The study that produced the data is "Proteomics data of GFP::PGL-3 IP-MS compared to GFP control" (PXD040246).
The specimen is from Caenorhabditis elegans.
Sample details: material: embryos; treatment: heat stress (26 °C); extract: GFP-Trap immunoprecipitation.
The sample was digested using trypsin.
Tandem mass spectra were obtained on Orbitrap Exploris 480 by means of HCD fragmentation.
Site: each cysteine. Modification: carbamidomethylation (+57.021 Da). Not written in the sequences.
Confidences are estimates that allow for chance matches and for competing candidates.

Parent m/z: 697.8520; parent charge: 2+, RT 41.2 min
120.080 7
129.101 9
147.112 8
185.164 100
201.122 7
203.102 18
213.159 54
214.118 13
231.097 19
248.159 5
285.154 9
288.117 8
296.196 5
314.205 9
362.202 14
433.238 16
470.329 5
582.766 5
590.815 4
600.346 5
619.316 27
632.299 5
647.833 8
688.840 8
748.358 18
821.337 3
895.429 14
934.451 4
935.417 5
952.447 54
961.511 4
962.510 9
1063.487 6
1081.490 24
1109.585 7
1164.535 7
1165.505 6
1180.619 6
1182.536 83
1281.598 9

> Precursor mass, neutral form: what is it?
By the relation M = (m/z − 1.00728) × 2, M is 1393.689 Da.

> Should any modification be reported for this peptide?
Negative.

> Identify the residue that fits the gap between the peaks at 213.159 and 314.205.
The spacing of 101.046 matches threonine (T), whose residue mass is 101.048.

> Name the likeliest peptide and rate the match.
IVTEGFEWANTK
Confidence: secure

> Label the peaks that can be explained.
185.16 (a2); 1182.54 (y10); 952.45 (y8); 213.16 (b2); 619.32 (y5); 1081.49 (y9); 231.10 (TE internal); 748.36 (y6); 203.10 (TE-CO internal); 433.24 (y4); 362.20 (y3); 895.43 (y7); 314.21 (b3); 1281.60 (y11); 129.10 (y1-H2O); 288.12 (TEG internal); 147.11 (y1); 688.84 (prec-H2O^2); 201.12 (VT internal); 1164.54 (y10-H2O); 120.08 (imm(F)); 1165.51 (y10-NH3); 1063.49 (y9-H2O); 632.30 (y11-H2O^2); 248.16 (y2); 935.42 (y8-NH3); 582.77 (y10-H2O^2); 296.20 (b3-H2O)

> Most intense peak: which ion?
At m/z 185.164 the ion is a2, which denotes the first 2 residues (IV), charge 1+, minus CO.

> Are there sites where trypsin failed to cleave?
Zero.